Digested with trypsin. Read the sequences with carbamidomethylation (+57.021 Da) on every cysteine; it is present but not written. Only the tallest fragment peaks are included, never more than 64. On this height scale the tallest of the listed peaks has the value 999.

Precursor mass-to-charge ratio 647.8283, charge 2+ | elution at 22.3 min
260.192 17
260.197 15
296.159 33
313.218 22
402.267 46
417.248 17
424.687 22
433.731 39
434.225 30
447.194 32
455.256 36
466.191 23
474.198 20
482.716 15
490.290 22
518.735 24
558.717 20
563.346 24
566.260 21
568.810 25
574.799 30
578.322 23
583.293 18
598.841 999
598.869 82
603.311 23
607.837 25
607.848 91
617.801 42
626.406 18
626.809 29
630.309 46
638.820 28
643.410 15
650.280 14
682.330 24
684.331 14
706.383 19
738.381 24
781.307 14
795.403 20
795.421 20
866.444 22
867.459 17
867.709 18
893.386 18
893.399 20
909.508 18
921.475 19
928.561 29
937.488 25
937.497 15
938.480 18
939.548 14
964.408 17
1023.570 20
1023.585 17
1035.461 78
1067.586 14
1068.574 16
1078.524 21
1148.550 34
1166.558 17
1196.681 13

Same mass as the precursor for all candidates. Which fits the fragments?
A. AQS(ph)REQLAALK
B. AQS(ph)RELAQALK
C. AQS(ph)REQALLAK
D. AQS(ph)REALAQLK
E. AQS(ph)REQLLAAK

Choice A, AQS(ph)REQLAALK.

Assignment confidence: secure, 98%
Interpreted peaks: 260.197 y2 | 402.267 y4 | 433.731 b8-H3PO4++ | 447.194 b7++ | 474.198 b8-NH3++ | 482.716 b8++ | 566.260 b10-NH3++ | 598.841 p-H3PO4++ | 603.311 y10-H2O++ | 638.820 p-H2O++ | 643.410 y6 | 682.330 b6-H3PO4 | 795.403 b7-H3PO4 | 866.444 b8-H3PO4 | 893.386 b7 | 928.561 y8 | 937.488 b9-H3PO4 | 964.408 b8 | 1035.461 b9 | 1078.524 y9-NH3 | 1148.550 b10